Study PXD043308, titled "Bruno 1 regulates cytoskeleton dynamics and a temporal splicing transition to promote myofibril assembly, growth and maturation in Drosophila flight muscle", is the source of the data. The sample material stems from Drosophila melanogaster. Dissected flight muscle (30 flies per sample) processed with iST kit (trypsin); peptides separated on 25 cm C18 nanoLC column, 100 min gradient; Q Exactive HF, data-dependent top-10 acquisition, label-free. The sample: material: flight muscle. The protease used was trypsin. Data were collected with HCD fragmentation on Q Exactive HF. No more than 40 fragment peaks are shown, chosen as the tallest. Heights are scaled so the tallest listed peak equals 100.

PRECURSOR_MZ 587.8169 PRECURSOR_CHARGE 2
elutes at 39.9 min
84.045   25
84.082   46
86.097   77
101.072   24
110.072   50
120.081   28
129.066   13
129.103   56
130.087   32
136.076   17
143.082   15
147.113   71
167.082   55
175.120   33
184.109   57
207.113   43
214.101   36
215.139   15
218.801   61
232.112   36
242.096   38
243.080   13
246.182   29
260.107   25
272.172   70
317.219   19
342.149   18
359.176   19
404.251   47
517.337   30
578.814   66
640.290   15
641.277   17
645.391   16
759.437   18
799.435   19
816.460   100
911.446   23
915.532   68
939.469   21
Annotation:
816.460  y8
86.097  immonium L/I
147.113  y1
915.532  y9
578.814  parent-H2O^2+
129.103  y1-H2O
404.251  y4
84.082  immonium K-NH3
242.096  b2-H2O
232.112  a2
130.087  y1-NH3
517.337  y5
246.182  y2
84.045  immonium Q-NH3
260.107  b2
101.072  a1
911.446  b9-H2O
359.176  b3
317.219  y3
799.435  y8-NH3
342.149  b3-NH3
759.437  y7
641.277  b6-NH3
645.391  y6
640.290  b6-H2O
243.080  b2-NH3
Proposed peptides:
1. QMVGNQLSAVK	near certain, 99%
PTMs: none
Elemental formula: C49H87N15O16S
Calculated monoisotopic mass: 1173.6176 Da
Error: +1.4 ppm
Share of listed intensity explained: 65%
Backbone bonds with an ion: 9 of 10
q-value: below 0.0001
Precursor neutral mass: 1173.619 Da
Stretches of unproven order: Q1-M2